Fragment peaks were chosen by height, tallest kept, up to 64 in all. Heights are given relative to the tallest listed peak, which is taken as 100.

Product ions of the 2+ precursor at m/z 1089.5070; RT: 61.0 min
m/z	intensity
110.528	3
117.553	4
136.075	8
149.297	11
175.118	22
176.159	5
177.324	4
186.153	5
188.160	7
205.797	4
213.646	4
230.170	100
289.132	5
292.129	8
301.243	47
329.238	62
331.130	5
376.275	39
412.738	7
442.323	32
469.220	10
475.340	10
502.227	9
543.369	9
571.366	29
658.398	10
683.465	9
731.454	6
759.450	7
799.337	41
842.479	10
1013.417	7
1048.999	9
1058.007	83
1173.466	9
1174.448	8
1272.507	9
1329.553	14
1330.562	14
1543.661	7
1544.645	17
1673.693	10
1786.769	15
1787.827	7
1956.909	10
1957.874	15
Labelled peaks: [(136.075, "imm Y"), (175.118, "y1"), (230.170, "cleaved tag"), (289.132, "y2-NH3"), (301.243, "a1"), (329.238, "b1"), (442.323, "b2"), (469.220, "y3"), (543.369, "a3"), (571.366, "b3"), (658.398, "b4"), (731.454, "a5"), (759.450, "b5"), (799.337, "y6"), (842.479, "b6-CH4SO"), (1013.417, "y8"), (1173.466, "y9")]
Potential peptides:
- (+229.16)-VLESTM(+15.99)VC(+57.02)VDNSEYMR: almost certain, 99%
Modified residues: a TMT 6/10/11-plex tag on the N-terminus, oxidation on M6 and carbamidomethylation on C8
Calculated monoisotopic mass: 2177.0006 Da
Precursor error: -0.5 ppm
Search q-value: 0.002
Residues the ladder does not order: M6-V7, V9-D10, N11-E13, Y14-M15

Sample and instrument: Species in the dataset: Homo sapiens and Mus musculus. Sample details: method: TMT isobaric labelling, high pH reversed-phase fractionation, nanoLC-MS/MS DDA; fraction: fraction 10. Enzyme used for proteolysis: trypsin. Fragmented by HCD.